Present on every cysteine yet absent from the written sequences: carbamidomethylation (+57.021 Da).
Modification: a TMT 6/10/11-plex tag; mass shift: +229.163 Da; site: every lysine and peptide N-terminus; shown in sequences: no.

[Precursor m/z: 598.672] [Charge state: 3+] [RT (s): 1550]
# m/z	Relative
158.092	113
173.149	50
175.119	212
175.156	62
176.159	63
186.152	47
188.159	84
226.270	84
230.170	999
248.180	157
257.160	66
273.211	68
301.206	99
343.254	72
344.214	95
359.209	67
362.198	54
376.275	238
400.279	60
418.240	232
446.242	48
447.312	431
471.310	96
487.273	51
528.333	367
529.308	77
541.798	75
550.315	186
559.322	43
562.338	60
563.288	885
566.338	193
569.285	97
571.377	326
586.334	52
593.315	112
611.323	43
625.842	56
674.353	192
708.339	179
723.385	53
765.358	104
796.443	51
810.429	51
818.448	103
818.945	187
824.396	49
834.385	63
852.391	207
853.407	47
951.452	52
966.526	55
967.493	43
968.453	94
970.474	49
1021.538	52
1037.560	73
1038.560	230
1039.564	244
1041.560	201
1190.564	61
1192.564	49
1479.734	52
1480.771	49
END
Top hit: NIEKECN(+0.98)AK (0.70)
Measured neutral mass: 1792.994 Da
Annotation: 230.170: intact tag | 447.312: y2 | 376.275: y1 | 674.353: b7^2+ | 344.214: b1 | 834.385: y5-NH3 | 562.338: y3 | 586.334: b3

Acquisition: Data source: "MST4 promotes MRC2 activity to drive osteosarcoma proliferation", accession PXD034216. Sample species: Homo sapiens. The sample: strain: SaOS-2; material: osteosarcoma cells; tmt mix: MST4 overexpression and empty vector control, three replicates each. Protein digestion was performed with trypsin. MS2 spectra: HCD, acquired on Orbitrap Fusion.